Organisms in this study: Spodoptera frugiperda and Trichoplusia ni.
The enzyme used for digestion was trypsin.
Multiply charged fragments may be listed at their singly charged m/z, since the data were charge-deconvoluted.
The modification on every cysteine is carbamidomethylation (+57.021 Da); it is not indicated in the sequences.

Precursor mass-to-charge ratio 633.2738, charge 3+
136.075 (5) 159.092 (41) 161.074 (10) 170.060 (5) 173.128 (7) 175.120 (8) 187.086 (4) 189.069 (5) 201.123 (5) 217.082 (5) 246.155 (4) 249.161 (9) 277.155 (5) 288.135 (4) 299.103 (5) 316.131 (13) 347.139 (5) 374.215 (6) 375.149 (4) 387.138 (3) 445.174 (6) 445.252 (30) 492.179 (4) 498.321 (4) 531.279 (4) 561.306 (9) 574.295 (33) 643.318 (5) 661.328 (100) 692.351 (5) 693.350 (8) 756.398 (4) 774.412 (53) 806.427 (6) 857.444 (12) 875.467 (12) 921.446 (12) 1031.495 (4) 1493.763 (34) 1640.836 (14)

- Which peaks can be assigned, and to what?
  661.328 is y6 | 774.412 is y7 | 159.092 is W immonium | 574.295 is y5 | 445.252 is y4 | 316.131 is internal-WE | 921.446 is y8 | 857.444 is y8-64 | 161.074 is a2 | 175.120 is y1 | 173.128 is internal-LS-28 | 445.174 is internal-WEE | 374.215 is y3 | 201.123 is internal-LS | 643.318 is y6-18 | 217.082 is internal-ES | 189.069 is b2 | 492.179 is internal-SEQM[Oxidation] | 288.135 is internal-WE-28 | 246.155 is y2 | 1031.495 is y9-18 | 375.149 is b3 | 756.398 is y7-18

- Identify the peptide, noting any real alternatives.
  GMWEESEQM[Oxidation]LSEAQAR (confidence 99%)

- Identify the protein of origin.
  Coatomer subunit epsilon (LOC113503389, A0A7E5WLW0, Trichoplusia ni), residues 222 to 237.

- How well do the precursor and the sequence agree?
  Calculated m/z 633.2733 implies an error of +0.7 ppm.